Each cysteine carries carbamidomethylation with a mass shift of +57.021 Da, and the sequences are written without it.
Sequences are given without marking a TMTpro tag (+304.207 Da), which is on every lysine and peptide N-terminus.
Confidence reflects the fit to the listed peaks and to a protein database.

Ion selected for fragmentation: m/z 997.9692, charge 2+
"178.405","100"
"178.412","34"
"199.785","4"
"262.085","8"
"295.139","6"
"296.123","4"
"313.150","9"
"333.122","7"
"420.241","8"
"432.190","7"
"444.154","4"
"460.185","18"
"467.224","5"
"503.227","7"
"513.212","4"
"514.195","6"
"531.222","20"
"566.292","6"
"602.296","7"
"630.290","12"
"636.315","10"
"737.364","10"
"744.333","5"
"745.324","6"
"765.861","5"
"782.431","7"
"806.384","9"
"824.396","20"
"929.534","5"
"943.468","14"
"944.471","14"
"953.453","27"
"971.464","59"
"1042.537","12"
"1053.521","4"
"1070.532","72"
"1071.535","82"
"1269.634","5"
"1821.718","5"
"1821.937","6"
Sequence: DSETSFVPTNM(ox)AVNY (0.98)
PTMs: oxidation on M11
Intensity explained: 64%
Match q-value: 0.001
Precursor neutral mass: 1993.924 Da
Order taken from the database: S2-E3, P8-V13, N14-Y15
Labelled peaks: 296.123 -> y2 +NY | 420.241 -> b1 +D | 636.315 -> b3 +SE | 737.364 -> b4 +T | 824.396 -> b5 +S | 971.464 -> b6 +F | 1070.532 -> b7 +V | 806.384 -> b5-H2O | 953.453 -> b6-H2O | 943.468 -> a6 | 1042.537 -> a7 | 295.139 -> PTN-H2O internal | 313.150 -> PTN internal | 333.122 -> NM(ox)A internal | 432.190 -> NM(ox)AV internal | 460.185 -> PTNM(ox) internal | 531.222 -> PTNM(ox)A internal | 630.290 -> PTNM(ox)AV internal | 944.471 -> a6 iso1 | 1071.535 -> b7 iso1

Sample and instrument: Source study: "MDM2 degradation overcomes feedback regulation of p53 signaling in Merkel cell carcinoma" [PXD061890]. The sample material stems from Homo sapiens. The enzyme used for digestion was trypsin. Acquired on Orbitrap Fusion Lumos with HCD.